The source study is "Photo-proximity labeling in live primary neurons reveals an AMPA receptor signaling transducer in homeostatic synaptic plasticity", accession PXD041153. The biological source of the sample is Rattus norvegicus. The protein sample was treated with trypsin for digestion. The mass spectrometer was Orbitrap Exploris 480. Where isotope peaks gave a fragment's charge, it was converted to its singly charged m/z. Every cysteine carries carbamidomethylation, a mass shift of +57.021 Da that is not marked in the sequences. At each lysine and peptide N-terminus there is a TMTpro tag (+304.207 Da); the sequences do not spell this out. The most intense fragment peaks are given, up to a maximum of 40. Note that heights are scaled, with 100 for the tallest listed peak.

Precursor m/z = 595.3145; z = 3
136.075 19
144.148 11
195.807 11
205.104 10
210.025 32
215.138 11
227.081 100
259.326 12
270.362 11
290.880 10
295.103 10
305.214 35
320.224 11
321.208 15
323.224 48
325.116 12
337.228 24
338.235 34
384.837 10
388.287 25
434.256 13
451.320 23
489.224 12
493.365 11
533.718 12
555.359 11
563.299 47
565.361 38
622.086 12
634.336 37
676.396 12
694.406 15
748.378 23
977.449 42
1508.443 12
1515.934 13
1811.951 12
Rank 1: EEANNDLENK (very high)
PTMs: only the fixed ones
Elemental formula: C62[13C]14H124N16[15N]4O28
Share of listed intensity explained: 36%
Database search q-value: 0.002
Protein match: Keratin, type I cytoskeletal 9 (KRT9, P35527)
Position in protein: 175-184
Taxon: Homo sapiens
Neutral mass: 1782.922 Da
Specificity: one end was not made by the enzyme
Fragment assignments:
- 305.214: intact tag
- 434.256: b1
- 451.320: y1
- 563.299: b2
- 565.361: y2
- 634.336: b3
- 676.396: y3-H2O
- 694.406: y3
- 748.378: b4
- 977.449: b6